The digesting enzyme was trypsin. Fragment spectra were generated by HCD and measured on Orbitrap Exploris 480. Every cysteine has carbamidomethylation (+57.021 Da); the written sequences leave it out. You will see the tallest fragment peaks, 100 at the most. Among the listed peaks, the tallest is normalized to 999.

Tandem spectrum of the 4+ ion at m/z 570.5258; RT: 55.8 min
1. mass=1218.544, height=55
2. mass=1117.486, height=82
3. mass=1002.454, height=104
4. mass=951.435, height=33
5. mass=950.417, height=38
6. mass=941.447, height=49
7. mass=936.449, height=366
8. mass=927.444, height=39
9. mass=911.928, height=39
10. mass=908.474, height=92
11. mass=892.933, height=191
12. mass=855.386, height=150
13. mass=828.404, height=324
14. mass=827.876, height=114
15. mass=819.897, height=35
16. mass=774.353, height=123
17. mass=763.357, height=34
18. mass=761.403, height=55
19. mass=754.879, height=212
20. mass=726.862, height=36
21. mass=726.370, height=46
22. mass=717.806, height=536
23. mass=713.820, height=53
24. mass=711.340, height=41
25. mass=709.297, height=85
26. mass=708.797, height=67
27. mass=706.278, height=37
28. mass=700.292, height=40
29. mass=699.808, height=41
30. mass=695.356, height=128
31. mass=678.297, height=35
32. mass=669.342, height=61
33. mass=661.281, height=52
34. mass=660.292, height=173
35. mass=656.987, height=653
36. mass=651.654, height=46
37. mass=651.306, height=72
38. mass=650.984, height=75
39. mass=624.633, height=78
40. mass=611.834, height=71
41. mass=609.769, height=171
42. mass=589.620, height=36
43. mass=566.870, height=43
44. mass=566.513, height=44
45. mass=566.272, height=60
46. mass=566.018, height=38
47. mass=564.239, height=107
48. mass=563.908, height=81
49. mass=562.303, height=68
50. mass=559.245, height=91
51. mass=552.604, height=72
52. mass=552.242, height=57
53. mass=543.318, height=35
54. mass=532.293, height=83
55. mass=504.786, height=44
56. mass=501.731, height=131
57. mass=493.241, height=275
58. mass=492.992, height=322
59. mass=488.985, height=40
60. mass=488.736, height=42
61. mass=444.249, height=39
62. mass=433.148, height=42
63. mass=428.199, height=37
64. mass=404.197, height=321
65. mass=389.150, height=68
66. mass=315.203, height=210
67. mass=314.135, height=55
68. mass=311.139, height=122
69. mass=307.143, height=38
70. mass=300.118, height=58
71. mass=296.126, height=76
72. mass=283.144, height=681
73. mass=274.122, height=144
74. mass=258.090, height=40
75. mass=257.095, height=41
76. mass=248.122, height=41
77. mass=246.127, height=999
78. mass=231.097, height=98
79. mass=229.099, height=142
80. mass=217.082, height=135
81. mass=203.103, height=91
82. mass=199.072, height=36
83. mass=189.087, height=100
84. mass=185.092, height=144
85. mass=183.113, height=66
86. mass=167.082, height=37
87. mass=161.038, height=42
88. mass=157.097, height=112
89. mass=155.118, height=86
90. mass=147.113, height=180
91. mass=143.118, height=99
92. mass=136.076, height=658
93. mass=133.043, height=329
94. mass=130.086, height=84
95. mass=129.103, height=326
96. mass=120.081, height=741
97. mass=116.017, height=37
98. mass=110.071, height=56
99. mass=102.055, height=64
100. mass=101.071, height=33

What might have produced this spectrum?
#1 FYPSEFGNDVDRTHAVEPAK - firm

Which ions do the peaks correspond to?
102.055 = immonium E; 110.071 = immonium H; 120.081 = immonium F; 129.103 = y(1)-H2O; 130.086 = y(1)-NH3; 136.076 = immonium Y; 147.113 = y(1); 283.144 = a(2); 296.126 = internal-PSE-H2O; 311.139 = b(2); 314.135 = internal-PSE; 315.203 = y(3); 444.249 = y(4); 492.992 = y(18)⁴⁺; 493.241 = y(18)⁴⁺ iso1; 504.786 = y(9)²⁺; 543.318 = y(5); 552.604 = y(15)³⁺; 562.303 = y(10)²⁺; 566.018 = parent-H2O⁴⁺; 566.272 = parent-NH3⁴⁺; 611.834 = y(11)²⁺; 624.633 = y(17)³⁺; 656.987 = y(18)³⁺; 669.342 = y(12)²⁺; 711.340 = y(19)³⁺; 726.370 = y(13)²⁺; 754.879 = y(14)²⁺; 819.897 = y(15)-NH3²⁺; 828.404 = y(15)²⁺; 892.933 = y(16)²⁺; 927.444 = y(17)-H2O²⁺; 936.449 = y(17)²⁺
Probable co-eluting peptide: CLDTTDFCYKPCK, 3+, precursor 569.91. Ions: 274.122 = b(2); 307.143 = y(2); 389.150 = b(3); 404.197 = y(3); 532.293 = y(4); 695.356 = y(5); 855.386 = y(6); 1002.454 = y(7); 1117.486 = y(8)